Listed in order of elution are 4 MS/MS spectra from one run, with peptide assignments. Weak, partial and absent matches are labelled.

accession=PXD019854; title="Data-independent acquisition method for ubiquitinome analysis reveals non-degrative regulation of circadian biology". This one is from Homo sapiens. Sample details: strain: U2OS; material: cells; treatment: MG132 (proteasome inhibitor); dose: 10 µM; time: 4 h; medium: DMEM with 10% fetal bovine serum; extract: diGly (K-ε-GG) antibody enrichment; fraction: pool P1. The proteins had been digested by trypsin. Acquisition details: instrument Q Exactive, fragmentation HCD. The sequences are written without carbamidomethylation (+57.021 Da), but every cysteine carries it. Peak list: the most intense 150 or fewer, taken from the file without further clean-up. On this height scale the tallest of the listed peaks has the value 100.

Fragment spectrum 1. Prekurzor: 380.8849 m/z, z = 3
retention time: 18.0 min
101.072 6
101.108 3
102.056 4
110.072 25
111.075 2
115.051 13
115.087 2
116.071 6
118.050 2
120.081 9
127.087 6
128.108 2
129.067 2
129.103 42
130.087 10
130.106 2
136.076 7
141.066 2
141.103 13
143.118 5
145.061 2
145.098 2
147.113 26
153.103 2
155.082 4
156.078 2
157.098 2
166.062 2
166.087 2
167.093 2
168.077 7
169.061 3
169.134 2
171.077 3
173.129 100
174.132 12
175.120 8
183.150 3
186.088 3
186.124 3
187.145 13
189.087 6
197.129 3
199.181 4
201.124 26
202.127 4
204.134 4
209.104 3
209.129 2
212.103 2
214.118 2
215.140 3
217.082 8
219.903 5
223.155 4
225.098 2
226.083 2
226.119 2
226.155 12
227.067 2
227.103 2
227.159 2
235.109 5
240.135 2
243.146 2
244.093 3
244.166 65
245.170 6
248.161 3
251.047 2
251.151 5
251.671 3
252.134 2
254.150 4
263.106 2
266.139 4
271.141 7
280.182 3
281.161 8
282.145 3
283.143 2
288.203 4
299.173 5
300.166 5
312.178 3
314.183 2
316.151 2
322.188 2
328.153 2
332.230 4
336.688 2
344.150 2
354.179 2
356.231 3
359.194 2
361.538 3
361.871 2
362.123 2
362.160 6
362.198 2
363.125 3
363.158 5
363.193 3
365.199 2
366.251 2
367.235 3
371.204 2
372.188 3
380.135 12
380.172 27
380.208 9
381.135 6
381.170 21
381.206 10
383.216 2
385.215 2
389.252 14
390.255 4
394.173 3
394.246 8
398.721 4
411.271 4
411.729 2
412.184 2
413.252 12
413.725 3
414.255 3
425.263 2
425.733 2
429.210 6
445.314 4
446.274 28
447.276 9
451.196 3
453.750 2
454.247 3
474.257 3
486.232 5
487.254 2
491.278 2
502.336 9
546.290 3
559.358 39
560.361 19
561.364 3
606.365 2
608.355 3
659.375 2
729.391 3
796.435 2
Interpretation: QGIIK[GG]QDPK (confidence 80%)
Assignments:
  244.166 y_2
  129.103 y_1-H2O
  147.113 y_1
  226.155 y_2-H2O
  130.087 y_1-NH3
  394.246 b_4-H2O
  281.161 b_3-H2O
  168.077 b_2-H2O
  245.170 y_2+i
  101.072 a_1
  299.173 b_3
  101.108 K immonium
  169.061 b_2-NH3
  186.088 b_2
  729.391 y_5
  282.145 b_3-NH3
  365.199 y_5(2+)
  130.106 y_1-H2O+i
  359.194 y_3
  487.254 y_4
  227.159 y_2-H2O+i
  383.216 b_6-NH3(2+)

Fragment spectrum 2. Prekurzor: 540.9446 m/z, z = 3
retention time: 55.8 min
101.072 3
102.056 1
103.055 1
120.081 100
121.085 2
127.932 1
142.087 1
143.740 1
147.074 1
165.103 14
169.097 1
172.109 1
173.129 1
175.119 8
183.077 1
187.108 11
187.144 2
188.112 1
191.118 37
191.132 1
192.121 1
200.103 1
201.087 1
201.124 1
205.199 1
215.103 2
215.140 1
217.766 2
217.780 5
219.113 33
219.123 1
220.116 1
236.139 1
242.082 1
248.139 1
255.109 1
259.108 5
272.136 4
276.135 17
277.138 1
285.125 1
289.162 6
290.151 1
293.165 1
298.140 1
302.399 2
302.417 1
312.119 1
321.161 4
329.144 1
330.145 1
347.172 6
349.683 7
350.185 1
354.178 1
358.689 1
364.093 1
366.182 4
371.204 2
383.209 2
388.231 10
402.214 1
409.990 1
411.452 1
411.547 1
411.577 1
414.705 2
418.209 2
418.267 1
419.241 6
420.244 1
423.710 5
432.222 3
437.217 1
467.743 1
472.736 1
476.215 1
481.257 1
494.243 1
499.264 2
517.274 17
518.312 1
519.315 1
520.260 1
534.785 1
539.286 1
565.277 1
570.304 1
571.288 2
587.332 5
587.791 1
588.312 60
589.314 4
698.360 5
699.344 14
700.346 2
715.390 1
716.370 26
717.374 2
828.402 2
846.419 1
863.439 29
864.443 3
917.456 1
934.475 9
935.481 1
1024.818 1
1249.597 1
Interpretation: unknown
Seems to contain ions of: FAFQAEVNR, 2+, precursor 541.28. Ions: y_1 175.119, b_2 219.113, y_2 289.162, b_3 366.182, y_3 388.231, b_4 494.243, y_4 517.274, b_5 565.277, y_5 588.312, y_6 716.370, y_7 863.439, y_8 934.475

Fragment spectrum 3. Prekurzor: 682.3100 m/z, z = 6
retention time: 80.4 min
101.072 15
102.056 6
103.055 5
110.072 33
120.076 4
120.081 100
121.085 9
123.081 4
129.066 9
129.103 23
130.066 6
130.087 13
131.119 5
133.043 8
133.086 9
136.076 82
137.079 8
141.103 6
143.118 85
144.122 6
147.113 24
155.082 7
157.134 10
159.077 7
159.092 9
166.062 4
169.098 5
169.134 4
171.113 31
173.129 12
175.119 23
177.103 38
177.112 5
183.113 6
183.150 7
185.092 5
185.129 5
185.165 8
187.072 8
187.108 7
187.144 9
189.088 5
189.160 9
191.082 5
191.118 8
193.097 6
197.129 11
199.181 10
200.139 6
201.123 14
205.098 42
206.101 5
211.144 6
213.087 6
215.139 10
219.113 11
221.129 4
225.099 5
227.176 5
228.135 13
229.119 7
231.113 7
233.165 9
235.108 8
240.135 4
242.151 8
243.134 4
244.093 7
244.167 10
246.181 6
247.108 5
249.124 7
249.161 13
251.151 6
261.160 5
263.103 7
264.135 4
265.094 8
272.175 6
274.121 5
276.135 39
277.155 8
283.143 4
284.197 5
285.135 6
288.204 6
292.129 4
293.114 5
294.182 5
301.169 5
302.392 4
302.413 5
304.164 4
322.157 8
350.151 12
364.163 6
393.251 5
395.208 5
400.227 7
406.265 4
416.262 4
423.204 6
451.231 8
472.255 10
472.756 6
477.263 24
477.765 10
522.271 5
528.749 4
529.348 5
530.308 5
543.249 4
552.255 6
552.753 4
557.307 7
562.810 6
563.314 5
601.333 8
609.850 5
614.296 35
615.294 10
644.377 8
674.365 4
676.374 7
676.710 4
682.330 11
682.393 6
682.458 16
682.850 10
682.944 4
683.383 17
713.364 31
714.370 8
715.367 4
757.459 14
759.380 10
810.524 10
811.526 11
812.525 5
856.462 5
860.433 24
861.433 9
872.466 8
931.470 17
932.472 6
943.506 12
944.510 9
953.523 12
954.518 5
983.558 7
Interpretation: no reliable match

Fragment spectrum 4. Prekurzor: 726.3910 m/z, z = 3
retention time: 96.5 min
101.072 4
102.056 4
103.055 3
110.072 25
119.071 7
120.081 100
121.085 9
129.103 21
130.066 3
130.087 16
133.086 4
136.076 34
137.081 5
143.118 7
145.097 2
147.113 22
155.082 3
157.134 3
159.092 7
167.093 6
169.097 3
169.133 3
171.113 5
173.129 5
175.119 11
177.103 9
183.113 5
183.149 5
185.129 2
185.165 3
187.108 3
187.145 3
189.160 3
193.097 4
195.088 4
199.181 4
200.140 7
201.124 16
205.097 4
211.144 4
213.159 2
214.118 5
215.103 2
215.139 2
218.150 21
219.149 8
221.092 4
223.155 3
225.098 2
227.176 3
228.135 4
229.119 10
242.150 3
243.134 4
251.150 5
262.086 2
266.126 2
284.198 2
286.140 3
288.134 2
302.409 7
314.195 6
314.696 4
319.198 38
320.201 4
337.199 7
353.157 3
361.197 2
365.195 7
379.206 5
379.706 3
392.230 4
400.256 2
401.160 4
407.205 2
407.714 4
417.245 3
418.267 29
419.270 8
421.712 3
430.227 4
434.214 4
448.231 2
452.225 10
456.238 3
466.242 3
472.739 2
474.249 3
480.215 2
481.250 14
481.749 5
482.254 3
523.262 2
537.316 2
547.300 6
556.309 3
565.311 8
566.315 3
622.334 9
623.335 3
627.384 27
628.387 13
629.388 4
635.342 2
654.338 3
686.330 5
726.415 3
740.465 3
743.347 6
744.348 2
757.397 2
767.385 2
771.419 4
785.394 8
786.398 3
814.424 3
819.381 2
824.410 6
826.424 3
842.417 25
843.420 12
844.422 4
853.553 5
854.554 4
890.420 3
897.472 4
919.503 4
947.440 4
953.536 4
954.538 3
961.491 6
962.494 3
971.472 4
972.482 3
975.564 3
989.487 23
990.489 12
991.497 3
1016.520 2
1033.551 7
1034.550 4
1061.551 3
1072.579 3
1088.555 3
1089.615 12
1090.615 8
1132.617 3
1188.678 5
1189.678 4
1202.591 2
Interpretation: no peptide assigned